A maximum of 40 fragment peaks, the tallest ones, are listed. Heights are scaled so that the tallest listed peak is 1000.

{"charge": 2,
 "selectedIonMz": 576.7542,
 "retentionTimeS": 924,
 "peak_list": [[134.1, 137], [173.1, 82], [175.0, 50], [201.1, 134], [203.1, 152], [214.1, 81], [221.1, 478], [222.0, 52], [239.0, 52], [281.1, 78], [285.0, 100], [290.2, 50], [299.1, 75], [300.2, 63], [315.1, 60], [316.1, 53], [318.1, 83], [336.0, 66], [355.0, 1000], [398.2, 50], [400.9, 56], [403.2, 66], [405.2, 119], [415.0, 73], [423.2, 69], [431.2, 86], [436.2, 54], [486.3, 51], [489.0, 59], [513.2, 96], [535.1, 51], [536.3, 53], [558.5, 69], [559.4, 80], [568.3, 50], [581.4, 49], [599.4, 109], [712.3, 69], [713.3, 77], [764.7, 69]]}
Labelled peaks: 221.1 [y2], 203.1 [y2-H2O], 134.1 [y1], 405.2 [y4-H2O], 599.4 [b6-H2O], 513.2 [b5-NH3], 318.1 [y3-H2O], 214.1 [b2], 713.3 [b7-NH3], 712.3 [b7-H2O], 423.2 [y4], 336.0 [y3], 315.1 [b3], 536.3 [y5]
Peptide matches:
- VNTNTSLSDSD | confident, 99%
Modifications: none | Mass error: -0.3 ppm | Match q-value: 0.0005 | Protein: Cellulosome anchoring protein cohesin region (Ccel_1543, B8I269) | Protein positions: 135-145 | Precursor neutral mass: 1151.494 Da | Peptide ends: one end was not made by the enzyme

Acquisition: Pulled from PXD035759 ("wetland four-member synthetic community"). Conditions of this sample: organism: Ruminiclostridium cellulolyticum + Desulfovibrio vulgaris + Methanospirillum hungatei + Methanosaeta concilii; strain: H10 + Hildenborough + JF-1 + GP6; material: cells (quad-culture cell pellet); medium: modified VM medium with 10 g/L cellulose. The digesting enzyme was trypsin. Spectra from LTQ Orbitrap Elite, fragmentation method HCD. Fragment masses are of low resolution, good to about 0.5 m/z.